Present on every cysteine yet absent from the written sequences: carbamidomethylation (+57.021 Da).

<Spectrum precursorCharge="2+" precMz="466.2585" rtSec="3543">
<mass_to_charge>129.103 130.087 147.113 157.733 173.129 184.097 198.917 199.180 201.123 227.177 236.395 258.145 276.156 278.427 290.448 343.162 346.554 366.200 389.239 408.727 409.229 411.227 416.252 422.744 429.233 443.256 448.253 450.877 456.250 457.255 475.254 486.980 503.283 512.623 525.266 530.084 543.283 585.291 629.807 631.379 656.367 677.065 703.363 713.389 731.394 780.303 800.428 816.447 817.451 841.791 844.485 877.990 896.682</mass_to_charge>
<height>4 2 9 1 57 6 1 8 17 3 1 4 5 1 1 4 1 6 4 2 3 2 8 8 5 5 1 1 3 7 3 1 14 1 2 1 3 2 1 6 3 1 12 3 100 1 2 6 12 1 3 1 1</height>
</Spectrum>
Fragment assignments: 147.113: y1 +K, 276.156: y2 +E, 389.239: y3 +I, 503.283: y4 +N, 731.394: y5 +K(+100.02), 366.200: y5^2+, 844.485: y6 +I, 422.744: y6^2+, 201.123: b2 +SI, 429.233: b3 +K(+100.02), 543.283: b4 +N, 656.367: b5 +I, 129.103: y1-18, 130.087: y1-17, 258.145: y2-18, 713.389: y5-18, 411.227: b3-18, 525.266: b4-18, 173.129: a2, 457.255: precursor-18^2+, 343.162: K(+100.02)N internal, 585.291: K(+100.02)NIE internal
Assignment: SIK(+100.02)NIEK
Estimated confidence: 0.99
PTMs: succinylation on K3
Elemental formula: C40H70N10O15
Calculated mass: 930.5022 Da
Mass error: +0.3 ppm
Bonds covered: 6 of 6
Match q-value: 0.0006
Protein match: ATP synthase subunit gamma, mitochondrial (ATP3, P38077)
Protein positions: 45-51
Observed mass: 930.502 Da

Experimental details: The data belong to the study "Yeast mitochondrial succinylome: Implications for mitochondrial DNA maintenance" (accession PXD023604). The sample under study is from Saccharomyces cerevisiae. Mitoplast proteins acetone-precipitated, reduced, alkylated, trypsin-digested, oxidised with H2O2, C18 SPE; 5% kept for protein background, 95% enriched with anti-succinyllysine antibody resin; LC-MS/MS on LTQ Orbitrap Elite. Conditions of this sample: material: mitochondria (mitoplasts); genotype: wild type; extract: anti-succinyllysine enrichment. Peptides were generated by digestion with trypsin. Instrument used: LTQ Orbitrap Elite. Fragmentation used: HCD.